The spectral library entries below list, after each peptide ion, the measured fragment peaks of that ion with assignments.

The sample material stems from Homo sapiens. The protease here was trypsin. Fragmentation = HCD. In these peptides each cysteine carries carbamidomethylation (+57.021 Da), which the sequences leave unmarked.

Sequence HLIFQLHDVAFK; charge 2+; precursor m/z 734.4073
110.071 ... 620 [imm H]
120.080 ... 586 [imm F]
129.102 ... 685 [y1-H2O]
133.085 ... 95
136.075 ... 530
147.112 ... 184 [y1]
159.091 ... 120
175.118 ... 150
199.179 ... 433
211.143 ... 92
217.079 ... 93
223.155 ... 722 [a2]
227.174 ... 556
251.149 ... 1000 [b2]
284.007 ... 530
294.180 ... 127 [y2]
299.914 ... 92
313.023 ... 991
315.037 ... 100
327.164 ... 92
329.189 ... 94
337.046 ... 372
346.222 ... 234 [b3-H2O]
364.233 ... 193 [b3]
365.224 ... 140 [y3]
414.244 ... 125
416.219 ... 118
483.245 ... 107
520.285 ... 377
573.829 ... 507
633.363 ... 174
716.373 ... 202 [y6]
777.387 ... 160
853.456 ... 170
919.431 ... 234
924.487 ... 147
955.520 ... 179
1104.589 ... 191 [y9]
1146.636 ... 544
1217.649 ... 490 [y10]
Probability: 0.99

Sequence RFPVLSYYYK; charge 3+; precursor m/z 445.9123
119.050 ... 11
129.103 ... 70 [y1-H2O]
130.087 ... 50 [y1-NH3]
136.077 ... 323 [imm Y]
147.114 ... 116 [y1]
157.110 ... 33
187.122 ... 136
201.121 ... 102 [b3^2]
223.110 ... 157 [internal SY-CO]
236.657 ... 59
251.105 ... 133 [internal SY]
259.157 ... 28
276.184 ... 97 [a2]
287.154 ... 24 [b2-NH3]
292.168 ... 53 [y2-H2O]
299.141 ... 149 [internal YY-CO]
304.179 ... 750 [b2]
310.178 ... 299 [y2]
327.137 ... 63 [internal YY]
346.180 ... 47 [internal LSY-H2O]
359.030 ... 61
364.190 ... 23 [internal LSY]
369.146 ... 25
396.158 ... 17 [internal SYY-H2O]
401.233 ... 42 [b3]
409.244 ... 19
414.170 ... 137 [internal SYY]
439.908 ... 19 [prec-H2O^3]
472.307 ... 546 [a4]
473.243 ... 245 [y3]
500.302 ... 1000 [b4]
585.392 ... 117 [a5]
613.387 ... 153 [b5]
636.308 ... 172 [y4]
682.409 ... 38 [b6-H2O]
700.417 ... 38 [b6]
723.340 ... 478 [y5]
733.320 ... 31
818.416 ... 48 [y6-H2O]
836.426 ... 150 [y6]
Probability: 0.99

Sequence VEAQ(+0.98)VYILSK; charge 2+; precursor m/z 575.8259
110.073 ... 71
120.082 ... 208
129.103 ... 200 [y1-H2O]
130.087 ... 72 [y1-NH3]
136.077 ... 309 [imm Y]
147.114 ... 142 [y1]
171.150 ... 140
175.121 ... 119
183.114 ... 75
197.130 ... 101
201.088 ... 108 [internal EA]
201.125 ... 1000 [a2]
215.140 ... 78
229.120 ... 842 [b2]
233.097 ... 75
234.147 ... 202 [y2]
263.105 ... 117
300.157 ... 232 [b3]
347.231 ... 246 [y3]
460.316 ... 163 [y4]
463.222 ... 103 [internal AQ(+0.98)VY]
517.316 ... 80
583.336 ... 117
585.327 ... 123
616.384 ... 90
623.381 ... 324 [y5]
630.402 ... 81
664.313 ... 72
706.393 ... 100
714.380 ... 112
722.450 ... 301 [y6]
763.906 ... 281
816.461 ... 86
843.419 ... 76
851.500 ... 160 [y7]
887.503 ... 118
888.505 ... 131
921.547 ... 276
922.536 ... 625 [y8]
1051.572 ... 165 [y9]
Probability: 0.99